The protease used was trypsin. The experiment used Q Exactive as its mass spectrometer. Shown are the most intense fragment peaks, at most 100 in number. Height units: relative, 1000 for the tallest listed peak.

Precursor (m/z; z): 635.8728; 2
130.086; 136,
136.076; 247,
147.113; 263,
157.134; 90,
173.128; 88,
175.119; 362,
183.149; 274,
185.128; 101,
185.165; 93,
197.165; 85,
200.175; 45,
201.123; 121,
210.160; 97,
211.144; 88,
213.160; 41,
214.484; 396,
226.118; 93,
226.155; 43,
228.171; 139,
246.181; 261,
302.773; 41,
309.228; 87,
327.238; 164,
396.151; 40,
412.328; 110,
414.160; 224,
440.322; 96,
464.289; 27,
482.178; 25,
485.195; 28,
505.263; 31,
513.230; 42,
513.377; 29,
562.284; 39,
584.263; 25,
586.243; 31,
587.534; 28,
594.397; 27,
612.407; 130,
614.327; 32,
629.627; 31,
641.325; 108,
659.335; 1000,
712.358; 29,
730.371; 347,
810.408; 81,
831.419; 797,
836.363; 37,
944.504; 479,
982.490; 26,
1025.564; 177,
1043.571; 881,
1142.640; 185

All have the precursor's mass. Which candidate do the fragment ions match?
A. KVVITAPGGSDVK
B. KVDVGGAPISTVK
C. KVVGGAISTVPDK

Candidate A. For the b and y ions, the match counts are 15 for A, 6 for B and 6 for C.

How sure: very strong, 99%
Labelled peaks: 147.113 y1, 246.181 y2, 505.263 y5, 562.284 y6, 659.335 y7, 730.371 y8, 831.419 y9, 944.504 y10, 1043.571 y11, 1142.640 y12, 228.171 b2, 327.238 b3, 440.322 b4, 612.407 b6, 1025.564 b11, 130.086 y1-NH3, 641.325 y7-H2O, 712.358 y8-H2O, 210.160 b2-H2O, 211.144 b2-NH3, 309.228 b3-H2O, 594.397 b6-H2O, 200.175 a2, 412.328 a4, 185.165 VI-CO internal, 213.160 VI internal, 226.118 APG internal, 414.160 PGGSD internal, 513.230 PGGSDV internal